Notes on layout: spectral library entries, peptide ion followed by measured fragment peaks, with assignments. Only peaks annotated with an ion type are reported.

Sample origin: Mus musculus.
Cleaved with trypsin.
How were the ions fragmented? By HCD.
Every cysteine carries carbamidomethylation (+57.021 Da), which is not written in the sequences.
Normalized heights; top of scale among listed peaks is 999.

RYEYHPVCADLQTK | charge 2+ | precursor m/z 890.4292
101.071: I = 105 Imm-Q
110.071: I = 143 Imm-H
129.103: I = 184 y1-H2O
130.086: I = 88 y1-NH3
147.113: I = 171 y1
169.133: I = 94 internal PV-CO
197.129: I = 67 internal PV
230.113: I = 83 internal QT
230.150: I = 119 y2-H2O
242.149: I = 106 internal LQ
248.160: I = 364 y2
347.102: I = 303 internal CAD
357.159: I = 141 internal PVC
358.209: I = 149 y3-H2O
359.192: I = 243 y3-NH3
376.219: I = 107 y3
432.189: I = 126 b3-NH3
449.214: I = 197 b3
473.232: I = 142 b7++
489.303: I = 260 y4
543.224: I = 255 internal PVCAD
553.249: I = 182 b8++
588.766: I = 86 b9++
612.277: I = 165 b4
646.280: I = 581 b10++
702.821: I = 77 b11++
721.342: I = 376 a5
732.309: I = 108 b5-NH3
749.336: I = 999 b5
766.849: I = 109 b12++
835.398: I = 69 y7
917.464: I = 216 a7
945.459: I = 151 b7
1031.521: I = 179 y9
1291.553: I = 306 b10
1404.628: I = 78 b11
Confidence in the match: 0.99

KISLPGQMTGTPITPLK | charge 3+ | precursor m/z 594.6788
101.071: I = 168 Imm-Q
104.053: I = 374 Imm-M
129.103: I = 651 y1-H2O
130.087: I = 170 y1-NH3
147.113: I = 342 y1
155.082: I = 96 internal PG
159.077: I = 75 internal TG
183.150: I = 379 internal LP-CO
211.144: I = 291 internal LP
214.192: I = 68 a2
242.187: I = 75 b2
260.197: I = 136 y2
283.140: I = 618 internal PGQ
312.192: I = 271 b3-NH3
334.721: I = 214 y6++
339.239: I = 66 y3-H2O
357.250: I = 999 y3
414.181: I = 119 internal PGQM
414.308: I = 161 a4
440.287: I = 70 y4-H2O
442.303: I = 391 b4
458.298: I = 379 y4
596.377: I = 108 b6
668.435: I = 658 y6
724.436: I = 324 b7
769.483: I = 66 y7
808.494: I = 95 y8-H2O
826.504: I = 232 y8
855.477: I = 76 b8
909.541: I = 82 y9-H2O
927.552: I = 160 y9
Confidence in the match: 0.99